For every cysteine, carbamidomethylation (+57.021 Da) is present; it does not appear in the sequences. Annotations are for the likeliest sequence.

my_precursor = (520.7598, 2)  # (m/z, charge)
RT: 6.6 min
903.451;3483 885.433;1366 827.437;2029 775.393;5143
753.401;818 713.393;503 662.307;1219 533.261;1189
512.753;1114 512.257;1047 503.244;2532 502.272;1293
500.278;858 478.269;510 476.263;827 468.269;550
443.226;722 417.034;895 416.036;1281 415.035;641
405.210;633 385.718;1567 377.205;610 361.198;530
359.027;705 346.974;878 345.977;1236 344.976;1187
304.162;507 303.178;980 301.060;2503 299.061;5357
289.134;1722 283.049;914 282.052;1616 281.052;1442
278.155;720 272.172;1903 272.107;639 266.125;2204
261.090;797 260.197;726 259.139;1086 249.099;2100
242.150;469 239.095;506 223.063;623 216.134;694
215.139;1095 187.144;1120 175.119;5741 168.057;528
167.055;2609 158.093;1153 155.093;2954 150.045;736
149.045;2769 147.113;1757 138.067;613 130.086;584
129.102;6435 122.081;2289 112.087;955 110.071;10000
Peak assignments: {"imm. H": 110.071, "imm. R-NH3": 112.087, "y1-NH3": 158.093, "y1": 175.119, "b2-NH3": 249.099, "b2": 266.125, "y3": 303.178, "b3-H2O": 361.198, "y8-H2O++": 443.226, "y5": 533.261, "y6": 662.307, "y7": 775.393, "y8-H2O": 885.433, "y8": 903.451}
Peptide call: HQLETEAGR (99%)
Monoisotopic mass: 1039.5047 Da
Explained intensity: 35%
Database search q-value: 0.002
Precursor neutral mass: 1039.505 Da

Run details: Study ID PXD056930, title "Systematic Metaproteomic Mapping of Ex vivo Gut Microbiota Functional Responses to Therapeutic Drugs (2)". The sample: organism: human gut metagenome; material: feces (ex vivo cultured gut microbiota). Protease used: trypsin. MS2 spectra: HCD, acquired on Orbitrap Exploris 480.